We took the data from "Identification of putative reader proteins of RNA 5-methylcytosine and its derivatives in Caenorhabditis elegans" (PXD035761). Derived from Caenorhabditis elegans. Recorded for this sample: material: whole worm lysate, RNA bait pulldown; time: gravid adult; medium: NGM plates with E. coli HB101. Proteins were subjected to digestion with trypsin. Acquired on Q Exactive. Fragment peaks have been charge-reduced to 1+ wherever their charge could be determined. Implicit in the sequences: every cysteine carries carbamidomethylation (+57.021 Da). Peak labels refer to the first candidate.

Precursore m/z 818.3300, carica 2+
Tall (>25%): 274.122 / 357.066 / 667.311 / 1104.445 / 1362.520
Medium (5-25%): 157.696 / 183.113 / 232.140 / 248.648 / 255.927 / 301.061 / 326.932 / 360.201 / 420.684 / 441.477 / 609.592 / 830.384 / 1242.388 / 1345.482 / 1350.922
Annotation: 232.140 [y2]; 360.201 [y3]; 667.311 [y6]; 830.384 [y7]; 1104.445 [y9]; 1362.520 [y11]; 274.122 [b2]
Match: ICEECNYGSYQGR, high, 99%
Theoretical neutral mass: 1634.6453 Da
Precursor mass error: +0.1 ppm
Share of listed intensity explained: 58%
Cleavages seen: 6 of 12
Species: Caenorhabditis elegans
Residues whose order the peaks leave open: I1-C2, C5-N6, G8-Y10, G12-R13